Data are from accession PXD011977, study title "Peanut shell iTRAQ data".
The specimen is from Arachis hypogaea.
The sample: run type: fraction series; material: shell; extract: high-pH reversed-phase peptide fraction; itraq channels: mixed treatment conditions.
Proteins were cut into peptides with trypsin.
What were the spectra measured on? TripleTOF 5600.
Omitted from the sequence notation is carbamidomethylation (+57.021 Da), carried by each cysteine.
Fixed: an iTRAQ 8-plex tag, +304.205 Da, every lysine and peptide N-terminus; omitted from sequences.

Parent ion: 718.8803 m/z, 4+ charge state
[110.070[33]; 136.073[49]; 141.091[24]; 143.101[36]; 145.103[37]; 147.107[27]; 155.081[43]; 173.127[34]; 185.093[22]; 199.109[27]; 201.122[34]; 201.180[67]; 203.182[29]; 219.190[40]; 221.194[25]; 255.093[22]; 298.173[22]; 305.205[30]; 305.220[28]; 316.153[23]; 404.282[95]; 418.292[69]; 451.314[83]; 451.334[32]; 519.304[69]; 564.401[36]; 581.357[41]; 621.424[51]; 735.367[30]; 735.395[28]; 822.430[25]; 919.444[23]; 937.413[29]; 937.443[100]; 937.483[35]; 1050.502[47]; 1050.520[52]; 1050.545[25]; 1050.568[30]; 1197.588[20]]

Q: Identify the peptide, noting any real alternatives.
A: VDTDSN[+0.9840]LFTTITVDEPTPGLK
Probability correct: 95%

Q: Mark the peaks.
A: 937.443 is b6, 404.282 is b1, 451.314 is y1, 519.304 is b2, 1050.520 is b7, 621.424 is y3, 564.401 is y2, 735.395 is b4, 822.430 is b5, 919.444 is b6-H2O, 1197.588 is b8